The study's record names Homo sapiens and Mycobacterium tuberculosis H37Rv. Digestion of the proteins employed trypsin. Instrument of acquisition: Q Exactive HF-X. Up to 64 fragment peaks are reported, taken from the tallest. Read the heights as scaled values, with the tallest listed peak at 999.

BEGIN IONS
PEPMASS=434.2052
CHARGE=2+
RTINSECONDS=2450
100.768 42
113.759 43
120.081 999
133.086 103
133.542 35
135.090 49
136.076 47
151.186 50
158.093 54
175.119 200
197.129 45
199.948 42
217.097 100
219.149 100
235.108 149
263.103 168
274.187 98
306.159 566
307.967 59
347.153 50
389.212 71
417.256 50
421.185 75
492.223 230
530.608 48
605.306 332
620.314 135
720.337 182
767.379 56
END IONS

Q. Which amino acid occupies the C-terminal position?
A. R = arginine.

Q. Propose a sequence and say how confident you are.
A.
  FDIADMR 99%

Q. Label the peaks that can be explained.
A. {"120.081": "imm. F", "158.093": "y1-NH3", "175.119": "y1", "235.108": "a2", "263.103": "b2", "306.159": "y2", "421.185": "y3", "492.223": "y4", "605.306": "y5", "720.337": "y6"}

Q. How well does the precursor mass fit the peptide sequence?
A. Computed m/z 434.2051, giving +0.2 ppm error.

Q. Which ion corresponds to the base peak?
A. The peak at m/z 120.081 is the ion imm. F, which here means the immonium ion of phenylalanine.